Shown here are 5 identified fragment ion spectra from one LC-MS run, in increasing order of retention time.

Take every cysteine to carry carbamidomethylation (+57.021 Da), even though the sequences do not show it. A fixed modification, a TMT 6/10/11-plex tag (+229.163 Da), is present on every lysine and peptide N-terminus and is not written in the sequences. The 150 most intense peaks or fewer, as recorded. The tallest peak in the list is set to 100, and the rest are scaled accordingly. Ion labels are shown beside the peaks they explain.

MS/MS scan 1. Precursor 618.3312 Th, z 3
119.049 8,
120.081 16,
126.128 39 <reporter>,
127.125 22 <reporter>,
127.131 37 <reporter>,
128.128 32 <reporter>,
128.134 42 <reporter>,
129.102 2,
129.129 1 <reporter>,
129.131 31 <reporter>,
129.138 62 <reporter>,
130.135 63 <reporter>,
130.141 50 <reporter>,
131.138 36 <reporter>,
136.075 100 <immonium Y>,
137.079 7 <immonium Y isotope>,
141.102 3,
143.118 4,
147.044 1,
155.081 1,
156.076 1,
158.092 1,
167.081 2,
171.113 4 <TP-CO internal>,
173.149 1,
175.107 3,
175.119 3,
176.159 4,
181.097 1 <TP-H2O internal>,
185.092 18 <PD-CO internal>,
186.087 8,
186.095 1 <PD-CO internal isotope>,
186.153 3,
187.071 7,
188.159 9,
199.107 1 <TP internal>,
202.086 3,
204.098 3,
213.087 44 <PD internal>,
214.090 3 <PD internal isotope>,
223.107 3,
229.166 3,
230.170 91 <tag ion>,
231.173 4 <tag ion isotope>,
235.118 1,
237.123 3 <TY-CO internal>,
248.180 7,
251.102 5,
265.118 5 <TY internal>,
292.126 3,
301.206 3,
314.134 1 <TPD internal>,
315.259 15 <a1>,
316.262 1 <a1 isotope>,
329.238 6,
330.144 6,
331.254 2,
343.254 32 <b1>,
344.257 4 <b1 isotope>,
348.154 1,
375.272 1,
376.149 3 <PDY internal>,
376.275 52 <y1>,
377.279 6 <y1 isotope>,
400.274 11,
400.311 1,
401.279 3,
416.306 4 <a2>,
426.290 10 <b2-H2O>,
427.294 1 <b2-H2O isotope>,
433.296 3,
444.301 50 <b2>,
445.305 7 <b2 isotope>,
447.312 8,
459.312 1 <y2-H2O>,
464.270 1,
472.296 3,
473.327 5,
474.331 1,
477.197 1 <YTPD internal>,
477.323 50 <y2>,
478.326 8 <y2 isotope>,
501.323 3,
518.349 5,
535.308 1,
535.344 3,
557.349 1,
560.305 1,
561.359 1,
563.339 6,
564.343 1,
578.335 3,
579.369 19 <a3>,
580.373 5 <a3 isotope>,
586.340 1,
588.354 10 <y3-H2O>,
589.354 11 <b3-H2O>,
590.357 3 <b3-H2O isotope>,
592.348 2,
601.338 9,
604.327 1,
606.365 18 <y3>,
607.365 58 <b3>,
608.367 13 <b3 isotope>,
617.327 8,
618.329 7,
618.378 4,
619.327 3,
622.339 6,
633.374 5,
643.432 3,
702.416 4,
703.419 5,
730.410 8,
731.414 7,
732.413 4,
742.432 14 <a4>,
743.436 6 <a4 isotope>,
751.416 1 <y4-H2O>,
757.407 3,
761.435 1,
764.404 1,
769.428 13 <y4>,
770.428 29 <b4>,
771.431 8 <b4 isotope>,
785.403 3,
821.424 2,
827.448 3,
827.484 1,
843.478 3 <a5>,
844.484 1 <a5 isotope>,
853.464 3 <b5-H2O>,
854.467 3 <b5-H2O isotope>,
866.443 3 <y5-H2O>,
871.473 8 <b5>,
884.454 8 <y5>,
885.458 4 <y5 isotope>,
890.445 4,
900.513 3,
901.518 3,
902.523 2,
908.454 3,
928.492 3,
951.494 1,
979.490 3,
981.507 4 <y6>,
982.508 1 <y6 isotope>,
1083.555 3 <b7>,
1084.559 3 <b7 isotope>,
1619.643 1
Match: LTYYTPDYETK isolated at M+1
How sure: almost certain
Alternatives: nothing close
Explained intensity: 80%

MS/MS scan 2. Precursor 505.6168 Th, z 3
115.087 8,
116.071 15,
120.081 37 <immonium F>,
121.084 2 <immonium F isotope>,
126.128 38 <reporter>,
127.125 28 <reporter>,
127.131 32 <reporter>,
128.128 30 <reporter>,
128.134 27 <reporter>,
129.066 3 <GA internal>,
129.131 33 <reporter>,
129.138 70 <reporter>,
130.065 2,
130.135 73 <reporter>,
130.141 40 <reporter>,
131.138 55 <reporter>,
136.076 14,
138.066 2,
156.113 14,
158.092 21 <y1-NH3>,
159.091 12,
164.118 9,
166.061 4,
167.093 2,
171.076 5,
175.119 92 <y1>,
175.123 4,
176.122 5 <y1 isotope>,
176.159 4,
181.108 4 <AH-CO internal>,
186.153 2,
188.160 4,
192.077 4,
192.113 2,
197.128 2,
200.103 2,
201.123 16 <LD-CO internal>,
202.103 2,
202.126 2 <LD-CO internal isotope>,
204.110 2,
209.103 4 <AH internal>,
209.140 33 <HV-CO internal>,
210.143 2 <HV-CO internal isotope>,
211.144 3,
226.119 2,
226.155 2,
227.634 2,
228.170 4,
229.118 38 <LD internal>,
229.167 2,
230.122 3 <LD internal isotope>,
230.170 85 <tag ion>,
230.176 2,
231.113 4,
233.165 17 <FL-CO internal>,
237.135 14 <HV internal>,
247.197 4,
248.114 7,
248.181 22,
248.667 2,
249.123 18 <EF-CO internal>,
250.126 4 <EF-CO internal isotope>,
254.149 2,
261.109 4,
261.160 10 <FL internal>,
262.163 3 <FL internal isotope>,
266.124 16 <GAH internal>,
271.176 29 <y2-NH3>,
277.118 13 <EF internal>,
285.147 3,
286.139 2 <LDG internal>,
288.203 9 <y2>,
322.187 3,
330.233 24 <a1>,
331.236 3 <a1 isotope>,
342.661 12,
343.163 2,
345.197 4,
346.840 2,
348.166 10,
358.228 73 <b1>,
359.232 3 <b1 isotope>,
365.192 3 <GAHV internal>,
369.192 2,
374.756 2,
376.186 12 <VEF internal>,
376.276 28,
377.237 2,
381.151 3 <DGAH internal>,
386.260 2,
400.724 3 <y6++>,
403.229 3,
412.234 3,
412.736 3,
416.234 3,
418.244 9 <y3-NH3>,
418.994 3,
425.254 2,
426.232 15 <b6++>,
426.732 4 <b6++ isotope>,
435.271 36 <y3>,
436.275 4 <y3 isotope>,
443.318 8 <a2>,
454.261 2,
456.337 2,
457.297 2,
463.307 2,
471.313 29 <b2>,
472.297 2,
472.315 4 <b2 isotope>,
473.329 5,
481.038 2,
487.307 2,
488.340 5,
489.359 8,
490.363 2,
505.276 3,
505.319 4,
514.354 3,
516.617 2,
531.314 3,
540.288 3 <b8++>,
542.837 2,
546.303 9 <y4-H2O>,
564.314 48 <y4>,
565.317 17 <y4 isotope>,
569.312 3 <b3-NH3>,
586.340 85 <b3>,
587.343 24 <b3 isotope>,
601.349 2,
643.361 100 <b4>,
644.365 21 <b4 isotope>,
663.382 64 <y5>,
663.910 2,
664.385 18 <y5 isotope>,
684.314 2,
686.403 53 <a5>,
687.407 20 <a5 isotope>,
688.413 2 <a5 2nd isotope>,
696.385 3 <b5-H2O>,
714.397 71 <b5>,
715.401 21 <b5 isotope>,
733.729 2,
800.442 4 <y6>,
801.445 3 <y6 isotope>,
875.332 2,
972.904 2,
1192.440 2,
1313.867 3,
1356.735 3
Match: QLDGAHVEFLR isolated at M+1
How sure: almost certain
Alternatives: nothing close
Explained intensity: 83%

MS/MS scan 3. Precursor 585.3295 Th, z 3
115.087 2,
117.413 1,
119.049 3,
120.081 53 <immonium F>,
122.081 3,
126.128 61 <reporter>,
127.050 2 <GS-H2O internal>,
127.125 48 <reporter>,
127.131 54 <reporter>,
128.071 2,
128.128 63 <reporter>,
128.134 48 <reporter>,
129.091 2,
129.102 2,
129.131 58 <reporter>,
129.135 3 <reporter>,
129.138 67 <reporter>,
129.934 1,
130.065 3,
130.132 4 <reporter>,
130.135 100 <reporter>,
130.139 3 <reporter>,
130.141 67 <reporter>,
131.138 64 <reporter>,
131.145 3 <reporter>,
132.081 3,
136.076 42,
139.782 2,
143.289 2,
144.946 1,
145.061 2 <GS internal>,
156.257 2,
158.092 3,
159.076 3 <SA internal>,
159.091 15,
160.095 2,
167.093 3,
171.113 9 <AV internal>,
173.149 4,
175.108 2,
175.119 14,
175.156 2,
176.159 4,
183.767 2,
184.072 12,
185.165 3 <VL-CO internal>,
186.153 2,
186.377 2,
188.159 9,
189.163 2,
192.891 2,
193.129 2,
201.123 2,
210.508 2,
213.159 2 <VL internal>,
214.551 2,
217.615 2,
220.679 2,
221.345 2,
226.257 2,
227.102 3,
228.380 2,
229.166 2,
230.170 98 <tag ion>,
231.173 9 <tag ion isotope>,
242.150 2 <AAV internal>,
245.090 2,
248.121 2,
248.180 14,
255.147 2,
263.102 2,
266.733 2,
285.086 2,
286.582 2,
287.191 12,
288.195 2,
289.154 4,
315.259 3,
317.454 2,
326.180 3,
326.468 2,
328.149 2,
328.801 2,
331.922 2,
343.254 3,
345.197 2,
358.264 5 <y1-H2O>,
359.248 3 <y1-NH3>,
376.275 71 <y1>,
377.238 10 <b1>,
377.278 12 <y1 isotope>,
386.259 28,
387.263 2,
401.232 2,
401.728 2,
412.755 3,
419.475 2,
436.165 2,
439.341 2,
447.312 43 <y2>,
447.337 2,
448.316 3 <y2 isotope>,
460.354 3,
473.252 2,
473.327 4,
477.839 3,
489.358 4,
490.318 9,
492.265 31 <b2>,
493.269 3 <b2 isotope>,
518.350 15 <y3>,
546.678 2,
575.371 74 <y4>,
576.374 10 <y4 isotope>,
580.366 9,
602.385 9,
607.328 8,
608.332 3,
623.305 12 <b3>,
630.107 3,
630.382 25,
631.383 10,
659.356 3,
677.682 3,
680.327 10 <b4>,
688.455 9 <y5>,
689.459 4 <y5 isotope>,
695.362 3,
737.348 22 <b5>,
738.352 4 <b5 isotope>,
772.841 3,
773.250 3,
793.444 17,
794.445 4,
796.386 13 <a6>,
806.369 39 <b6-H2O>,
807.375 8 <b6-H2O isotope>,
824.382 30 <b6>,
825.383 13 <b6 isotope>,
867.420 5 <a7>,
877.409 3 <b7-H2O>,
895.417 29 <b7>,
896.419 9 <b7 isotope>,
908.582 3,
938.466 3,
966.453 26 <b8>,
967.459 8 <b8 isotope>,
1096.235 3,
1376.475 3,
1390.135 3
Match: FDMGGSAAVLGAAK isolated at M+1
How sure: almost certain
Alternatives: nothing close
Explained intensity: 76%

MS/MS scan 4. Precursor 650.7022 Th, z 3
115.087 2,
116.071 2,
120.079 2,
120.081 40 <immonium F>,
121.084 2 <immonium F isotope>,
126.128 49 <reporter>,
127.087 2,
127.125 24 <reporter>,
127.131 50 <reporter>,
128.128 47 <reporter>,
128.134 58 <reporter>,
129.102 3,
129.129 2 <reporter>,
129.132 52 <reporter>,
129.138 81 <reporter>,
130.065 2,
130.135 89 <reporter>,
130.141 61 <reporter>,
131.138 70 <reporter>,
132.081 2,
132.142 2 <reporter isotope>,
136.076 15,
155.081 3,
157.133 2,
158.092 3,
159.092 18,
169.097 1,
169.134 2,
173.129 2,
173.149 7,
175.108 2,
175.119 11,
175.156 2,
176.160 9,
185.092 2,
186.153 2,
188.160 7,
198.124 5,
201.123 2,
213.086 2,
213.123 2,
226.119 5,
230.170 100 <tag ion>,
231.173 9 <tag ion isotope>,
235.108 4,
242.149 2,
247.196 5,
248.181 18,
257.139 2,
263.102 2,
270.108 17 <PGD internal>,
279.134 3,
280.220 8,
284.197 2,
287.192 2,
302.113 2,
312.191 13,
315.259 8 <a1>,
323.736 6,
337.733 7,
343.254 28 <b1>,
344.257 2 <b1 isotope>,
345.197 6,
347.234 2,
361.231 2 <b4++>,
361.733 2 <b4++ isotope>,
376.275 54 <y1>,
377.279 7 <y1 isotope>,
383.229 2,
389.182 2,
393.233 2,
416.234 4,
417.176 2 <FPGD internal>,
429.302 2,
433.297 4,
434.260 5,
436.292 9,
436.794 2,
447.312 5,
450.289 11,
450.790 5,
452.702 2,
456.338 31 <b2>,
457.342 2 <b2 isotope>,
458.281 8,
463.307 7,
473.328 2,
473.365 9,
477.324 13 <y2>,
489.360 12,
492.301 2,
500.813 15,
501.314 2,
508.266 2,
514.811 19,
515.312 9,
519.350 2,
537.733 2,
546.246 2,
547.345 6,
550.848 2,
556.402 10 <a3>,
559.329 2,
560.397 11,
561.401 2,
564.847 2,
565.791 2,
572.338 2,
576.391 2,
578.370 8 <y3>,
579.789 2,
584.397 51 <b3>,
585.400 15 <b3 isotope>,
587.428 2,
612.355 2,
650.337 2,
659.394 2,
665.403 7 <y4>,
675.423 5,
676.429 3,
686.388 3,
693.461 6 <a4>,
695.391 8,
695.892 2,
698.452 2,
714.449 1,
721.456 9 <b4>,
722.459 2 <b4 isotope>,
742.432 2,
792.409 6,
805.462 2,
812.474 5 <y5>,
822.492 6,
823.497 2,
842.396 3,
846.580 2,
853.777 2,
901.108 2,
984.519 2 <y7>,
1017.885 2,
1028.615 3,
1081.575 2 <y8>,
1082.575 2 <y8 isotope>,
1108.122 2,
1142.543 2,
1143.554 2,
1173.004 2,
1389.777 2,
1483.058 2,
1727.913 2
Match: LLQHFPGDFSTTK isolated at M+1
How sure: almost certain
Alternatives: nothing close
Explained intensity: 69%

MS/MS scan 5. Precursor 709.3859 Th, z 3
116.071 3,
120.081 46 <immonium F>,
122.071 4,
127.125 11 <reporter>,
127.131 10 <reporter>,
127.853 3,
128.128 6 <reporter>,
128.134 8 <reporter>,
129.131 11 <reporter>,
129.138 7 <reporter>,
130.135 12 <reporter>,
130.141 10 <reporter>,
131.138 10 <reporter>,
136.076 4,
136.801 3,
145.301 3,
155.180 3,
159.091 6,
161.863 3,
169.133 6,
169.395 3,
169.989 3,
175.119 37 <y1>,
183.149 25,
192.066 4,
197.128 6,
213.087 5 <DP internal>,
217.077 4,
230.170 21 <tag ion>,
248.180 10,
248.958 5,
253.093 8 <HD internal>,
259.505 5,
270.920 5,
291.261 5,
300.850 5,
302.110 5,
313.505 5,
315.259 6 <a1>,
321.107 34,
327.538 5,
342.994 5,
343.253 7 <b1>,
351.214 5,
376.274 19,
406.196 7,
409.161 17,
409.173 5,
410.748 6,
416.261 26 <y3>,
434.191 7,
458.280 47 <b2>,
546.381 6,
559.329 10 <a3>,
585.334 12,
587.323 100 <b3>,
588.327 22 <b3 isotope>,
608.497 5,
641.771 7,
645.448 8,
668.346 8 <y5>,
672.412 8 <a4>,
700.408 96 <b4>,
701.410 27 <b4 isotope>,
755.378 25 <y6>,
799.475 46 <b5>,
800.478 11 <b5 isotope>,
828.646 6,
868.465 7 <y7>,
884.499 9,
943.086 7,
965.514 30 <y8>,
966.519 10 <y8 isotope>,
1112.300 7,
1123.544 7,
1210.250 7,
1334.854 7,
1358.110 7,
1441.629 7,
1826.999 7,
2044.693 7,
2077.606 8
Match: LDEIVVFDPLSHDQLR isolated at M+1
How sure: almost certain
Alternatives: nothing close
Explained intensity: 66%

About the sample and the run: The digest was prepared with trypsin. Which instrument and fragmentation? Q Exactive and HCD.